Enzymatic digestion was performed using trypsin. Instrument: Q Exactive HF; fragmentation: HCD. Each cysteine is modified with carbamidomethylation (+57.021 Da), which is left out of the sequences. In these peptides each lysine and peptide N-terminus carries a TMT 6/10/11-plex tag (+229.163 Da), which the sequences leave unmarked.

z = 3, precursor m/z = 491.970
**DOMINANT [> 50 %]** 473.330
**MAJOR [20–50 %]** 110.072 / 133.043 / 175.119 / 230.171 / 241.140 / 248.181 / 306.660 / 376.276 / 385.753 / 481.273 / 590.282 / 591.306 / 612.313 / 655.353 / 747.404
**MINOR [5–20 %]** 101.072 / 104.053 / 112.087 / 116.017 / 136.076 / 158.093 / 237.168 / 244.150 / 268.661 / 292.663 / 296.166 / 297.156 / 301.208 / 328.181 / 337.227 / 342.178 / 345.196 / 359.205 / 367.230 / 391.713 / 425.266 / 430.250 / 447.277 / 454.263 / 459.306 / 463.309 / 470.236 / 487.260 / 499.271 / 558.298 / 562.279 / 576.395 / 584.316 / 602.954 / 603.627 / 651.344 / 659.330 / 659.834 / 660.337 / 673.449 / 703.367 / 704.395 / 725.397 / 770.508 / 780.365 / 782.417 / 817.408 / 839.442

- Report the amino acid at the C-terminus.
  That is lysine (K).

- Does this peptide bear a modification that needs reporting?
  No modification to report.

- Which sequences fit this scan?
  SHHLPPLSK
Chance of being right: 95%

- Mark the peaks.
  {"y1": 376.276, "whole tag": 230.171, "y5++": 385.753, "imm. H": 110.072, "b2": 454.263, "y4": 673.449, "b3++": 296.166, "y2": 463.309, "y5": 770.508, "y4++": 337.227, "y3": 576.395}
Probably mixed in: HNMLGGCPK, 3+, precursor 491.27. Ions: y2 473.330, b2 481.273, b3 612.313, b4 725.397, y5 747.404, b5 782.417, b6 839.442